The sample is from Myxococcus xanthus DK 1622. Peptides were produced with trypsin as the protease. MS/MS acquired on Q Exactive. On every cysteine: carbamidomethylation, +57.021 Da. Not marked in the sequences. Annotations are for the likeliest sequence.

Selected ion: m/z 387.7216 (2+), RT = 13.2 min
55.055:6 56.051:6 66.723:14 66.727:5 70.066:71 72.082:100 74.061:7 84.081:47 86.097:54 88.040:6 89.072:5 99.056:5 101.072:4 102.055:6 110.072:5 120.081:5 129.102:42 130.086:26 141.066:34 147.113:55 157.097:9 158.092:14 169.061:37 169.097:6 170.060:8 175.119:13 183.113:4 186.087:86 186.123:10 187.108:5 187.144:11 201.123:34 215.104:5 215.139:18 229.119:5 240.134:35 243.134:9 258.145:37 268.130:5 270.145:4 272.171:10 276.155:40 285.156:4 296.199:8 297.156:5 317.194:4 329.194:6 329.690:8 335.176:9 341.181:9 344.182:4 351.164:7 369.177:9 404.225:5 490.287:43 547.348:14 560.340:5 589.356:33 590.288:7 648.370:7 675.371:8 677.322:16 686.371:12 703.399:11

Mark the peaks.
147.113 y1; 276.155 y2; 490.287 y4; 589.356 y5; 703.399 y6; 186.087 b2; 285.156 b3; 129.102 y1-H2O; 130.086 y1-NH3; 258.145 y2-H2O; 686.371 y6-NH3; 169.061 b2-NH3; 268.130 b3-NH3; 369.177 b4-NH3; 158.092 a2; 183.113 int. VT-H2O; 187.144 int. TI-CO; 201.123 int. VT; 215.139 int. TI; 243.134 int. IE; 344.182 int. TIE; 72.082 imm. V; 74.061 imm. T; 84.081 imm. K-NH3; 86.097 imm. L/I; 102.055 imm. E

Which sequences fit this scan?
1) ANVTIEK, secure

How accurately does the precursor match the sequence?
Calc. m/z 387.7214, error +0.4 ppm.

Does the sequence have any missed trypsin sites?
It has none.

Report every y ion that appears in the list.
y1, y2, y4, y5 and y6.